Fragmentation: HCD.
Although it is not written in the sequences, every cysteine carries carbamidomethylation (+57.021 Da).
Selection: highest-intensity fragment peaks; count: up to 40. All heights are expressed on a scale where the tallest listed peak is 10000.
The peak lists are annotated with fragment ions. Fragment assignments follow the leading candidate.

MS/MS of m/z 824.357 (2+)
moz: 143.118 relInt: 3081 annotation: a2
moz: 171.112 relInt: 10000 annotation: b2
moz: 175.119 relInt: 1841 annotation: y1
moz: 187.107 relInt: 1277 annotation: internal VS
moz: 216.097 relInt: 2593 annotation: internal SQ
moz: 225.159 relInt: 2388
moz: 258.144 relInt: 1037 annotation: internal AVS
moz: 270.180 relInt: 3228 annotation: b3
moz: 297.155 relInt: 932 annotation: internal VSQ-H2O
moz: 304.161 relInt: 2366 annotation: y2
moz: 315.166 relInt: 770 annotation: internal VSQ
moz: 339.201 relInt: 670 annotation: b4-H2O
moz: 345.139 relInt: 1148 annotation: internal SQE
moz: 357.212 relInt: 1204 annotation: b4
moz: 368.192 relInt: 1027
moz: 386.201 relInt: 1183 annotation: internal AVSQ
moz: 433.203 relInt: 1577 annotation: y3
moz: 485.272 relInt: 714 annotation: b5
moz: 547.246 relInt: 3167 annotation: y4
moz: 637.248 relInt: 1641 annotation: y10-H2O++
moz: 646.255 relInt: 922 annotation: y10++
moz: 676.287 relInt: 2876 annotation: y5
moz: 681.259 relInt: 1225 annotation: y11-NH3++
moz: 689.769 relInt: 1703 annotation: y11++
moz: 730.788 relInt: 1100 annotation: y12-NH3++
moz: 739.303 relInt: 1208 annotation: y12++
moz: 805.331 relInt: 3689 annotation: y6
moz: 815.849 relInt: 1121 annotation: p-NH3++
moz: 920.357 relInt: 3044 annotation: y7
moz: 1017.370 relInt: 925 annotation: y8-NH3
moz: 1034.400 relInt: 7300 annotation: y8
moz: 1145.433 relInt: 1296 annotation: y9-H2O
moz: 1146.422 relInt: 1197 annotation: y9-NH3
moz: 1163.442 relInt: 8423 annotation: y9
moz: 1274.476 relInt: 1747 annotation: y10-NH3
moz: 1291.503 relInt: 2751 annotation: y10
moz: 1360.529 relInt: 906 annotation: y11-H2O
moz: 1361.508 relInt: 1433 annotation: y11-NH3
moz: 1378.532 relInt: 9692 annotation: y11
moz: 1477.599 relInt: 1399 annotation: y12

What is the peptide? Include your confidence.
VAVSQENDEENEER
Assignment confidence: high

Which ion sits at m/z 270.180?
The peak at m/z 270.180 is assigned to b3, which represents the first 3 residues (VAV), charge 1+.

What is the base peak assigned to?
Ion: b2. m/z: 171.112. Corresponds to the first 2 residues (VA), charge 1+.